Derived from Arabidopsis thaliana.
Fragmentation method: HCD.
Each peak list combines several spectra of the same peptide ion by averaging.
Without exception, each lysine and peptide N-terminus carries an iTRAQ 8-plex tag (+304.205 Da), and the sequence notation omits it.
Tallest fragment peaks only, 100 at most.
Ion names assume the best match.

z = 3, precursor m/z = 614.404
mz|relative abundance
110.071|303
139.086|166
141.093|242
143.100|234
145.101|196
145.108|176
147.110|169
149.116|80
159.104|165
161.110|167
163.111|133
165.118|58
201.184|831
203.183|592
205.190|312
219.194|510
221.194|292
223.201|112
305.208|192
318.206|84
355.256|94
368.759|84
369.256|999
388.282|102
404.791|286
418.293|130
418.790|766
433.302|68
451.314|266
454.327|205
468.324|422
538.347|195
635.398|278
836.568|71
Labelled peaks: y1 +K (451.314) | y2 +S (538.347) | y3 +P (635.398) | y3++ (318.206) | b1++ +K (369.256) | b2 +V (836.568) | b2++ (418.790) | b3++ +V (468.324) | y1-H2O (433.302) | tag ion (305.208)
Best match: KVVISAPSK - near certain, 99%
Mods: only the fixed ones
Elemental formula: C63[13C]21H149N20[15N]3O21
Calculated mass: 1840.1914 Da
Bond coverage: 6 of 8
Residues whose order the peaks leave open: I4-A6